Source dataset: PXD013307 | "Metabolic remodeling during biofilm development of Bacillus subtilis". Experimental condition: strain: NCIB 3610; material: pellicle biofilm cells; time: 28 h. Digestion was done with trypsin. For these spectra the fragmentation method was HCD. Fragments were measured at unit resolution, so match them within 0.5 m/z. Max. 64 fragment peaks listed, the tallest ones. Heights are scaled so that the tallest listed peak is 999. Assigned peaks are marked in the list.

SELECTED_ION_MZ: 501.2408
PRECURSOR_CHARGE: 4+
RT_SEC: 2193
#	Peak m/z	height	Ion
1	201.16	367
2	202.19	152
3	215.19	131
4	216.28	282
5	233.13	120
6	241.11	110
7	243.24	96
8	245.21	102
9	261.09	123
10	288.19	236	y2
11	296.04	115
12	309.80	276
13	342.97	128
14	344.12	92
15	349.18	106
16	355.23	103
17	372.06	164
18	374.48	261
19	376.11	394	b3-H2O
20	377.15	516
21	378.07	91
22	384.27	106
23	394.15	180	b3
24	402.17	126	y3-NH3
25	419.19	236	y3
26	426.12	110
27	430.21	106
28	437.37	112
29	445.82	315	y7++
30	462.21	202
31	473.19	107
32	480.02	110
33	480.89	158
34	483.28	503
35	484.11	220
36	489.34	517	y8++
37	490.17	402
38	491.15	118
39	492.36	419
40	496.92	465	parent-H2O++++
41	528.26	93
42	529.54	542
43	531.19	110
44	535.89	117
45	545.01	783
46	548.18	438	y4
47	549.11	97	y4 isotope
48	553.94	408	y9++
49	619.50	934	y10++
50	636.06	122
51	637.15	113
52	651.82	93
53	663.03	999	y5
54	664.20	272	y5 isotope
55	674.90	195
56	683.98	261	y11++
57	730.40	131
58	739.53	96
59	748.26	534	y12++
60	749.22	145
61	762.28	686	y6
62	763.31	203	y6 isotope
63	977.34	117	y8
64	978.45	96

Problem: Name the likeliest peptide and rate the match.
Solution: QQHIEEMESKVDEMIR
Chance of being right: 0.99

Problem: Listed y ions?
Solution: y2, y3, y4, y5, y6, y7, y8, y9, y10, y11 and y12.